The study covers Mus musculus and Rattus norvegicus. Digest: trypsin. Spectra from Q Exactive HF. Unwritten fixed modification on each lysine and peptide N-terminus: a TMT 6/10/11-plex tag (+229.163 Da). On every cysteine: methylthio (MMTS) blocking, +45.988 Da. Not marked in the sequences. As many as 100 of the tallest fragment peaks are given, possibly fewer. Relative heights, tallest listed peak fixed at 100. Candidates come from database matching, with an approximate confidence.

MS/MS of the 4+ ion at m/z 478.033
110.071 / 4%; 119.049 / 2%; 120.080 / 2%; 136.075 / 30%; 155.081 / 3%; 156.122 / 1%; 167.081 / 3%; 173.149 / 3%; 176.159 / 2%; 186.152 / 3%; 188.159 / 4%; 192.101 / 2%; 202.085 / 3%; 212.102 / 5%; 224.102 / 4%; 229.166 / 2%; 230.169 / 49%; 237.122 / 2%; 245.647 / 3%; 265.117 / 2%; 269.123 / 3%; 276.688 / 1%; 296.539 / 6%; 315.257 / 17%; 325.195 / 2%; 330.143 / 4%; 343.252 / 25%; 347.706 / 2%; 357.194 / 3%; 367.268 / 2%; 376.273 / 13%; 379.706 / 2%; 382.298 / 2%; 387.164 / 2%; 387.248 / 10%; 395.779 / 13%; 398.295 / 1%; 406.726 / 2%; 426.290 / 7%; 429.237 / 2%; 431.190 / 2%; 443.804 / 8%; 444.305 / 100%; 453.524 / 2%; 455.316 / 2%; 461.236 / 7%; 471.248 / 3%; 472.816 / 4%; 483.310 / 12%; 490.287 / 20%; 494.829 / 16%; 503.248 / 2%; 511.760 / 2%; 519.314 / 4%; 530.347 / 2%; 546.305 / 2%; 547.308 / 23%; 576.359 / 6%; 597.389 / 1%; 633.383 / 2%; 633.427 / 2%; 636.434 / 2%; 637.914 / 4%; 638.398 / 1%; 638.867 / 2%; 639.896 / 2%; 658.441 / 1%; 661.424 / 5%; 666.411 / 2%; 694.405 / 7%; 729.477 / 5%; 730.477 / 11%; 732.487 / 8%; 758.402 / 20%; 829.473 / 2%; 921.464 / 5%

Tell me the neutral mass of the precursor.
Result 1908.103 Da; calc: (m/z − 1.00728) × 4.

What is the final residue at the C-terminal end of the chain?
The residue is lysine (K).

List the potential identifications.
IM[Oxidation]GPNYTPGKK (0.99)

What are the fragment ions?
mz,ion
444.305,y4^2
230.169,tag ion
136.075,immonium Y
343.252,b1
547.308,b3
490.287,b2
758.402,b5
315.257,a1
494.829,y5^2
376.273,y1
395.779,y3^2
483.310,b3-64
694.405,b5-64
426.290,b2-64
296.539,y4^3
576.359,y6^2
212.102,internal PN
921.464,b6
519.314,a3
269.123,internal GPN
155.081,internal GP
633.383,y7^2
367.268,y2^2
237.122,internal YT-28
265.117,internal YT